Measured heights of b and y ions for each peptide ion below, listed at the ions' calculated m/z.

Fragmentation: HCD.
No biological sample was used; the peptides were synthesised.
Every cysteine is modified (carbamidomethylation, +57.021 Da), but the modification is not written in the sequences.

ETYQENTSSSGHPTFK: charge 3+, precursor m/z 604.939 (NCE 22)
  147.11		53 [y1]
  231.10		236 [b2]
  430.72		92 [y8++]
  474.23		233 [y9++]
  492.28		83 [y4]
  524.76		132 [y10++]
  581.78		523 [y11++]
  646.30		999 [y12++]
  710.33		564 [y13++]
  791.86		705 [y14++]
  842.38		53 [y15++]
  860.43		62 [y8]
  947.46		49 [y9]

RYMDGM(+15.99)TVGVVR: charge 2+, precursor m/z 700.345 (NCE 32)
  274.19		16 [y2]
  385.65		11 [b6++]
  430.28		19 [y4]
  451.21		41 [b3]
  514.22		47 [b9++]
  529.35		139 [y5]
  566.24		999 [b4]
  630.39		47 [y6]
  834.45		385 [y8]
  949.48		23 [y9]
  970.41		54 [b8]
  1027.43		70 [b9]
  1080.52		22 [y10]
  1126.50		75 [b10]
  1225.57		60 [b11]
  1243.58		50 [y11]

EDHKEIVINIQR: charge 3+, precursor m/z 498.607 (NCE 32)
  175.12		109 [y1]
  208.63		7 [y3++]
  245.08		10 [b2]
  265.66		5 [y4++]
  303.18		161 [y2]
  320.14		11 [b5++]
  322.20		30 [y5++]
  376.68		39 [b6++]
  382.14		49 [b3]
  416.26		267 [y3]
  426.22		45 [b7++]
  482.76		10 [b8++]
  510.23		48 [b4]
  530.30		999 [y4]
  539.78		5 [b9++]
  556.84		12 [y9++]
  625.37		27 [y10++]
  639.27		119 [b5]
  643.39		706 [y5]
  742.46		121 [y6]
  752.36		147 [b6]
  851.43		128 [b7]
  855.54		17 [y7]
  964.51		8 [b8]
  984.58		16 [y8]
  1078.55		5 [b9]
  1112.68		5 [y9]

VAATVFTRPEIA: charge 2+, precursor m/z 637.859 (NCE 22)
  171.11		234 [b2]
  203.14		95 [y2]
  242.15		172 [b3]
  343.20		272 [b4]
  429.23		231 [y4]
  442.27		280 [b5]
  466.76		31 [y8++]
  517.29		20 [y9++]
  552.81		110 [y10++]
  585.34		164 [y5]
  589.33		64 [b6]
  686.38		289 [y6]
  690.38		24 [b7]
  833.45		999 [y7]
  846.48		192 [b8]
  932.52		286 [y8]
  1033.57		190 [y9]
  1072.58		86 [b10]
  1104.60		175 [y10]
  1175.64		31 [y11]

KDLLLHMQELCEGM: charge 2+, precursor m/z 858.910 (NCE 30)
  150.06		532 [y1]
  207.08		313 [y2]
  244.13		348 [b2]
  336.12		189 [y3]
  357.21		404 [b3]
  470.30		428 [b4]
  490.27		157 [b8++]
  496.15		715 [y4]
  554.79		999 [b9++]
  583.38		527 [b5]
  609.24		132 [y5]
  611.34		684 [b10++]
  691.35		638 [b11++]
  720.44		710 [b6]
  755.87		586 [b12++]
  784.38		459 [b13++]
  851.48		546 [b7]
  979.54		418 [b8]
  997.38		59 [y8]
  1108.58		798 [b9]
  1134.44		414 [y9]
  1221.67		820 [b10]
  1247.52		131 [y10]
  1381.70		219 [b11]

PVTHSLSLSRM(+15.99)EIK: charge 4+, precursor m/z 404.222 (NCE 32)
  147.11		999 [y1]
  197.13		273 [b2]
  218.12		787 [b4++]
  260.20		841 [y2]
  261.64		621 [b5++]
  298.18		107 [b3]
  318.18		92 [b6++]
  360.20		69 [b10+++]
  361.70		161 [b7++]
  418.24		497 [b8++]
  435.24		369 [b4]
  439.57		385 [y11+++]
  446.75		92 [y7++]
  473.25		416 [y12+++]
  490.27		799 [y8++]
  506.28		272 [y13+++]
  522.27		255 [b5]
  546.81		292 [y9++]
  590.32		747 [y10++]
  658.85		251 [y11++]
  779.41		122 [y6]
  892.49		78 [y7]
  979.52		87 [y8]

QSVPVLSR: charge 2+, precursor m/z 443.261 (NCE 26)
  175.12		27 [y1]
  216.10		75 [b2]
  262.15		51 [y2]
  286.18		506 [y5++]
  315.17		78 [b3]
  335.72		21 [y6++]
  375.24		135 [y3]
  474.30		70 [y4]
  571.36		999 [y5]
  670.42		140 [y6]
  757.46		62 [y7]

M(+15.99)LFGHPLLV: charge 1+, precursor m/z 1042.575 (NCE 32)
  231.17		85 [y2]
  261.13		94 [b2]
  408.20		211 [b3]
  441.31		375 [y4]
  465.22		92 [b4]
  578.37		116 [y5]
  602.28		999 [b5]
  699.33		66 [b6]
  782.46		137 [y7]
  812.41		225 [b7]
  895.54		84 [y8]
  925.50		216 [b8]

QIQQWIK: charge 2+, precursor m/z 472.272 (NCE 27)
  147.11		983 [y1]
  242.15		197 [b2]
  260.20		449 [y2]
  351.70		164 [y5++]
  370.21		122 [b3]
  408.24		37 [y6++]
  446.28		514 [y3]
  498.27		26 [b4]
  574.33		657 [y4]
  702.39		999 [y5]
  797.43		36 [b6]
  815.48		108 [y6]

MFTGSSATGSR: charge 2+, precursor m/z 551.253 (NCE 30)
  175.12		40 [y1]
  246.13		2 [y5++]
  262.15		11 [y2]
  279.12		407 [b2]
  319.17		63 [y3]
  333.16		7 [y7++]
  361.68		3 [y8++]
  380.16		116 [b3]
  412.20		38 [y9++]
  420.22		109 [y4]
  437.19		15 [b4]
  485.73		33 [y10++]
  491.26		115 [y5]
  578.29		184 [y6]
  665.32		168 [y7]
  722.34		468 [y8]
  823.39		999 [y9]
  970.46		124 [y10]